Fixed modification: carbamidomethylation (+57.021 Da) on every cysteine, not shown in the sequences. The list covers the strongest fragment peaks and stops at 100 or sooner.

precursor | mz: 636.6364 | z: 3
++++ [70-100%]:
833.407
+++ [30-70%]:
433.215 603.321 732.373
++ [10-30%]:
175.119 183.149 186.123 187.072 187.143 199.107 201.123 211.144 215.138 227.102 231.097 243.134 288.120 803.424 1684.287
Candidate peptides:
1. TGEISSEGNSITEGIGNSR (90%)
Modified residues: none | Molecular formula: C75H126N24O34 | Monoisotopic mass: 1906.8868 Da | Precursor mass error: +0.3 ppm | Cleavages seen: 6 of 18
Fragment ions: 175.119 [y1+], 187.072 [int. GE], 187.143 [int. IT-CO], 201.123 [int. IS], 215.138 [int. IT], 231.097 [int. TE], 243.134 [int. EI], 288.120 [b3+], 433.215 [y4+], 603.321 [y6+], 732.373 [y7+], 833.407 [y8+]

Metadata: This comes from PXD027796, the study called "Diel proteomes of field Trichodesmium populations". The sample: organism: Trichodesmium; material: colonies of mixed morphology; setting: open ocean surface, subtropical Atlantic; extract: SDS protein extract, tryptic digest. Enzyme: trypsin. Source instrument: Q Exactive HF.